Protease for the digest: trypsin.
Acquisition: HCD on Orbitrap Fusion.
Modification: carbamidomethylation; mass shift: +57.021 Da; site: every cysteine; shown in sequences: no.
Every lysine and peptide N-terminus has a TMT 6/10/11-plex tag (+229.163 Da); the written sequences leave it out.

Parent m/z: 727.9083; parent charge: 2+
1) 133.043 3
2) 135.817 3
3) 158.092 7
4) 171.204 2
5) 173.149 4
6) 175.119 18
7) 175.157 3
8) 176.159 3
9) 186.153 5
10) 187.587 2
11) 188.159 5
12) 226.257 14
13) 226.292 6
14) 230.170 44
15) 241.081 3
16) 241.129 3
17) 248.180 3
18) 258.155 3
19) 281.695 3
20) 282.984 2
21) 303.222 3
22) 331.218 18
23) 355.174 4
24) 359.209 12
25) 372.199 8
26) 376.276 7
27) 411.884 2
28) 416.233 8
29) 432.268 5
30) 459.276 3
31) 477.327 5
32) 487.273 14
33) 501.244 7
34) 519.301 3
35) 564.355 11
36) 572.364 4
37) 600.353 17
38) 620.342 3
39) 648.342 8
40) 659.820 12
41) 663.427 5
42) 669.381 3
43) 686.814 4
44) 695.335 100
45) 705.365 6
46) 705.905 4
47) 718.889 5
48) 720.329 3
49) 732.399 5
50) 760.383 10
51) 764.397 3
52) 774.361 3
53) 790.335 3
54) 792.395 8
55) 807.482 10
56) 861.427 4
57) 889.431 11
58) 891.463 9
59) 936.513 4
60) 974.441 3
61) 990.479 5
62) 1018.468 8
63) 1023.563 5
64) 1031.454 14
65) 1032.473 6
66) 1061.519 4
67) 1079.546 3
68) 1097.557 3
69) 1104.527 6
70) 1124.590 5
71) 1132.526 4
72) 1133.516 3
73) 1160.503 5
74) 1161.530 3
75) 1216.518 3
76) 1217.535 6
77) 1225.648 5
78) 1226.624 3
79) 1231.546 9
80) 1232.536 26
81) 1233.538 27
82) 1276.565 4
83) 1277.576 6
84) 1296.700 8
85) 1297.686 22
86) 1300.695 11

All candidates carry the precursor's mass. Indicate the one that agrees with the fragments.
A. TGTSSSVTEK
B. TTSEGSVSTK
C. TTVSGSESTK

B, i.e. TTSEGSVSTK.

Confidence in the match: 99%
Peaks accounted for: 230.17: whole tag, 303.22: a1, 331.22: b1, 376.28: y1, 432.27: b2, 477.33: y2, 519.30: b3, 564.36: y3, 648.34: b4, 663.43: y4, 705.37: b5, 764.40: a6, 792.40: b6, 807.48: y6, 891.46: b7, 936.51: y7, 1023.56: y8, 1061.52: b9-H2O, 1079.55: b9, 1124.59: y9